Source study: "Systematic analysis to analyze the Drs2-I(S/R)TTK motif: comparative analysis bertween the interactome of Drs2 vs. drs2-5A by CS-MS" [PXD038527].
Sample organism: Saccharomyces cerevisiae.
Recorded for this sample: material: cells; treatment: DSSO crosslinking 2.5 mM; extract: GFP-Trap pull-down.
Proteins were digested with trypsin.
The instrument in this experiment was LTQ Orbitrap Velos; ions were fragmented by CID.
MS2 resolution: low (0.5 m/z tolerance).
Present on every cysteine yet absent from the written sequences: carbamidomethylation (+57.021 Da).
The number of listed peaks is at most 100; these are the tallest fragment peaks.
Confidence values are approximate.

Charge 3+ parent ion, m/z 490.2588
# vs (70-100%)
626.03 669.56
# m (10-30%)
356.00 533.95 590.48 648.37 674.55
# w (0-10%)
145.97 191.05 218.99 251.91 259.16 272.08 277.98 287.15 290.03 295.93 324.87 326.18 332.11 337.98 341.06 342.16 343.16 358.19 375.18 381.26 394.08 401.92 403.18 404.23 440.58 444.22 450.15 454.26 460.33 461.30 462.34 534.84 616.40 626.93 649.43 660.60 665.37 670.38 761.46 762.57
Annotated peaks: 669.56 y12²⁺, 626.03 y11²⁺, 533.95 y9²⁺, 590.48 y10²⁺, 218.99 b2, 191.05 a2, 272.08 b3-H2O, 404.23 y4, 460.33 y8²⁺, 290.03 b3
Candidate sequences: {"MSAIFRFPDGSIK": "near certain, 99%"}
Chemical formula: C67H105N17O18S
Monoisotopic mass: 1467.7544 Da
Bonds covered: 6 of 12
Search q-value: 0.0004
Residues whose order the peaks leave open: R6-D9, G10-K13